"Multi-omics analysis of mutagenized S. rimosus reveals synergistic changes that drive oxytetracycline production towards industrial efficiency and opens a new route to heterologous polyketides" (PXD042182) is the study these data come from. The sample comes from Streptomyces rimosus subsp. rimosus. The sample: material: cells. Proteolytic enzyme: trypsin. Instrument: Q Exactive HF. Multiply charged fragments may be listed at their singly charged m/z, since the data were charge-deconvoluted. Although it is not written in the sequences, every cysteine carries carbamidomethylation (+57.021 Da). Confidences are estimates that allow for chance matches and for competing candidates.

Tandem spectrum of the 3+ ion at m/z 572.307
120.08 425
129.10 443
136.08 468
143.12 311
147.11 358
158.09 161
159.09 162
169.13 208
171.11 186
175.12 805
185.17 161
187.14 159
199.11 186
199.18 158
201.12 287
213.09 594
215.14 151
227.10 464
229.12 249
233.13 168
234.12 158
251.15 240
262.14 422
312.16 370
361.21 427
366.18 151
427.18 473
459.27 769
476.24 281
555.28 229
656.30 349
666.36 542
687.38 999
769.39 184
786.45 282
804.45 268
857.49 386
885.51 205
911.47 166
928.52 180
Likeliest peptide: AGTGTGTGALAAVIDQGVR - 90%
Theoretical neutral mass: 1713.9010 Da
Cleavages seen: 6 of 18
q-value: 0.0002
Protein match: Tyrocidine synthase 3 (tycC3, A0ABY3YY77)
Measured neutral mass: 1713.899 Da
Stretches of unproven order: A1-L10, I14-D15, Q16-V18
Annotation:
158.09	y(1)-NH3+
175.12	y(1)+
459.27	y(4)+
656.30	b(9)-H2O+
687.38	y(6)+
769.39	b(10)-H2O+
786.45	y(7)+
857.49	y(8)+
911.47	b(12)-H2O+
928.52	y(9)+